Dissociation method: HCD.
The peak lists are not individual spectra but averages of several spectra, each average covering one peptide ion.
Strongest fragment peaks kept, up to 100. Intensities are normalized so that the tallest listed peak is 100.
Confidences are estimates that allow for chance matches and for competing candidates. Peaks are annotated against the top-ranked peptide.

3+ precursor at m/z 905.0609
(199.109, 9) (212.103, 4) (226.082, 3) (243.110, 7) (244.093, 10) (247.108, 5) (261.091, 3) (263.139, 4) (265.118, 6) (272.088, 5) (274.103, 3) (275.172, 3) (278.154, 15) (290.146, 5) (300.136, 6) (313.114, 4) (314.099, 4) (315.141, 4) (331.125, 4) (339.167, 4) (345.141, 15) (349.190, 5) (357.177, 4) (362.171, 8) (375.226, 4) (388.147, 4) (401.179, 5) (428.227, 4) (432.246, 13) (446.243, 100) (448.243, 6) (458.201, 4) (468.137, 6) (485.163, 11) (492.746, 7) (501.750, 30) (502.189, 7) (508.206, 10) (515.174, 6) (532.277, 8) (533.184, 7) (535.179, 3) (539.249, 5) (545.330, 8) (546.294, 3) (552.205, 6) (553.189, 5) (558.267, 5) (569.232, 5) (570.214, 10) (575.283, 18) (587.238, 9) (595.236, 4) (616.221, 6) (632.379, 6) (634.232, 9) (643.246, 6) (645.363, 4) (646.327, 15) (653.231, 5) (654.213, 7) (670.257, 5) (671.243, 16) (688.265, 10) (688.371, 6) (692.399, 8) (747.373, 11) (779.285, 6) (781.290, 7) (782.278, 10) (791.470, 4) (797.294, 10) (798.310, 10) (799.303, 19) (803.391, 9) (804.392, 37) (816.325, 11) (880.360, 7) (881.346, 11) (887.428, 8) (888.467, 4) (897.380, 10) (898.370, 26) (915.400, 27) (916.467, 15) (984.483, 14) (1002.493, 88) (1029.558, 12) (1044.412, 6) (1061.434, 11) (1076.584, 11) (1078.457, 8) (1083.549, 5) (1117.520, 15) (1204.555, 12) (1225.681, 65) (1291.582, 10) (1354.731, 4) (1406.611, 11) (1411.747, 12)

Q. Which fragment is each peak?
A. 278.154: y(2)+, 349.190: y(3)+, 446.243: y(4)+, 575.283: y(5)+, 646.327: y(6)+, 747.373: y(7)+, 804.392: y(8)+, 1002.493: y(10)+, 501.750: y(10)++, 1117.520: y(11)+, 1204.555: y(12)+, 1291.582: y(13)+, 1406.611: y(14)+, 274.103: b(3)+, 388.147: b(4)+, 502.189: b(5)+, 688.265: b(6)+, 816.325: b(7)+, 915.400: b(8)+, 1078.457: b(9)+, 428.227: y(4)-H2O+, 887.428: y(9)-H2O+, 984.483: y(10)-H2O+, 492.746: y(10)-H2O++, 485.163: b(5)-NH3+, 670.257: b(6)-H2O+, 671.243: b(6)-NH3+, 798.310: b(7)-H2O+, 799.303: b(7)-NH3+, 897.380: b(8)-H2O+, 898.370: b(8)-NH3+, 1061.434: b(9)-NH3+, 199.109: internal PT, 244.093: internal QD, 247.108: internal YT-H2O, 263.139: internal VY, 265.118: internal YT, 300.136: internal PAM, 313.114: internal QDS-H2O, 315.141: internal WQ, 331.125: internal QDS, 345.141: internal TQD, 357.177: internal PTGT, 508.206: internal YTQD

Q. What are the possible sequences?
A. TGDNNWQVYTQDSSDPTGTAEPAMK, probability 99%

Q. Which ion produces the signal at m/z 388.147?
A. m/z 388.147 is labelled b(4)+, which refers to the first 4 residues (TGDN), charge 1+.

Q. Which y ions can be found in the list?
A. y2, y3, y4, y5, y6, y7, y8, y10, y11, y12, y13 and y14.